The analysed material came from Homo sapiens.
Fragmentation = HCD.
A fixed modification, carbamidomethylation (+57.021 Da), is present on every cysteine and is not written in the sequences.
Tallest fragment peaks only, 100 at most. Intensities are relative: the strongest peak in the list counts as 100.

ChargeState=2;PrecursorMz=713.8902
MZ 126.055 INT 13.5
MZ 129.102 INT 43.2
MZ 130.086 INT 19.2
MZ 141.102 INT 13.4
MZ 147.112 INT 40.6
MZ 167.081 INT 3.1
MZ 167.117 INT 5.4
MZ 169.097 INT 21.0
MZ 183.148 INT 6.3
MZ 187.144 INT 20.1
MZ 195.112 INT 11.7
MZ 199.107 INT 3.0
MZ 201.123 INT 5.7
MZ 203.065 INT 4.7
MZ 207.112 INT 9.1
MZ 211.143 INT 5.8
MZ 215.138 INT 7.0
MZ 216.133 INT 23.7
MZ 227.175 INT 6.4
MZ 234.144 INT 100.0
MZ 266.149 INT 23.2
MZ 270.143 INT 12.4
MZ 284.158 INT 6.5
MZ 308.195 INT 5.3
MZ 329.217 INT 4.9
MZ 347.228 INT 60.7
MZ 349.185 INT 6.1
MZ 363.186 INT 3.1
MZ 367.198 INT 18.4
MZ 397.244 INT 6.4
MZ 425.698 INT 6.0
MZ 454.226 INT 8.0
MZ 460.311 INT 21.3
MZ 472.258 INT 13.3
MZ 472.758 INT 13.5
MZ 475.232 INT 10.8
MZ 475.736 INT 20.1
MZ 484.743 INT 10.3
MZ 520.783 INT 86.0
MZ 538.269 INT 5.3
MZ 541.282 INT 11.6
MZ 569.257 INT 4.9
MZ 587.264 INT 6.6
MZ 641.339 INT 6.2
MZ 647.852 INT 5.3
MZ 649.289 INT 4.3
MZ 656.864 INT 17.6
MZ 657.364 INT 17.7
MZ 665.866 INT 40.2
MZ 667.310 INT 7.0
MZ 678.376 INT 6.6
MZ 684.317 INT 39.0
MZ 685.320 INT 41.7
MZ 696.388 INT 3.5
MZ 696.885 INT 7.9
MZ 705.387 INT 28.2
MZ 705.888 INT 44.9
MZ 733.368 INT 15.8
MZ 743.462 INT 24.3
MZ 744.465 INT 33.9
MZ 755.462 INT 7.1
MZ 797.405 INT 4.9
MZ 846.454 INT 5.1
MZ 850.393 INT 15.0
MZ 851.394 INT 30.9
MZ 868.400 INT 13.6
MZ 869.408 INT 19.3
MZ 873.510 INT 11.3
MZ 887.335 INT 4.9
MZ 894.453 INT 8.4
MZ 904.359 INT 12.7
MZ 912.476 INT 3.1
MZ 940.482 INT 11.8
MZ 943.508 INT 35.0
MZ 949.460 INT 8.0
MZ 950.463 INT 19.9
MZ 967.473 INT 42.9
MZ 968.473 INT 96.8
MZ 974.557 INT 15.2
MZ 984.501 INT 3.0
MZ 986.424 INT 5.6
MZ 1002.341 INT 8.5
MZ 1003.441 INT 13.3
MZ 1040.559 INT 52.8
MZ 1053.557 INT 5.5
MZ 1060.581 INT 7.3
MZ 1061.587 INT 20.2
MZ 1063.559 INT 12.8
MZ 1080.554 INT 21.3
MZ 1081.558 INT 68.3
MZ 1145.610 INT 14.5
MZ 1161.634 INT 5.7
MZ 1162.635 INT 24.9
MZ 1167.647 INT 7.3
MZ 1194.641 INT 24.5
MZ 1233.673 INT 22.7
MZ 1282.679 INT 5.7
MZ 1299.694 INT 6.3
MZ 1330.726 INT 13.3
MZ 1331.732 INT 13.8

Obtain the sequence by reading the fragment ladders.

The neutral mass is 1425.766 Da for the 2+ precursor at m/z 713.8902.

Take water plus a proton (19.018) as the start and read the y series from the C-terminus:
y1 147.112: +128.094 = K
y2 234.144: +87.032 = S
y3 347.228: +113.084 = L/I
y4 460.311: +113.083 = L/I
y(n) 743.462: +283.151 = maybe P + W; order not shown
y(n) 1060.581: +317.119 = maybe M + W; order not shown
y(n) 1161.634: +101.053 = T
MH+ - last y ion: 265.14 = maybe H + K; order not shown

Series: b; read from: N-terminus; start: a proton (1.007):
b2 195.112: +194.105 = a gap consistent with P + P
b3 266.149: +71.037 = A
b4 367.198: +101.049 = T
b5 454.226: +87.028 = S
b7 684.317: +230.091 = maybe E + T, or M + V; order not shown
b9 868.400: +184.083 = maybe P + S; order not shown
b10 967.473: +99.073 = V
b11 1080.554: +113.081 = L/I
Step from the last b ion to MH+ less water: 328.21 = an unresolved gap

What the steps support is (194.105 Da)ATS(230.091 Da)(184.083 Da)VLLSK; they leave the rest open. Read L as L or I.

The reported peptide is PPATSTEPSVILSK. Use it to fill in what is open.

PP accounts for the 194.105 gap (calc. 194.106).
TE accounts for the 230.091 gap (calc. 230.090).
PS accounts for the 184.083 gap (calc. 184.085).
The whole peptide comes to 1425.772 Da, against 1425.766 measured.

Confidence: 99%
Interpreted peaks: y1-H2O at 129.102, y1-NH3 at 130.086, y1 at 147.112, a2 at 167.117, b2 at 195.112, y2-H2O at 216.133, y2 at 234.144, b3 at 266.149, internal-PAT at 270.143, internal-PSV at 284.158, y3-H2O at 329.217, y3 at 347.228, b4-H2O at 349.185, b4 at 367.198, internal-PSVI at 397.244, b5 at 454.226, y4 at 460.311, internal-PATSTE at 587.264, b7 at 684.317, y7 at 743.462, b9-H2O at 850.393, b9 at 868.400, b10-H2O at 949.460, b10 at 967.473, y10 at 1060.581, b11 at 1080.554, y11 at 1161.634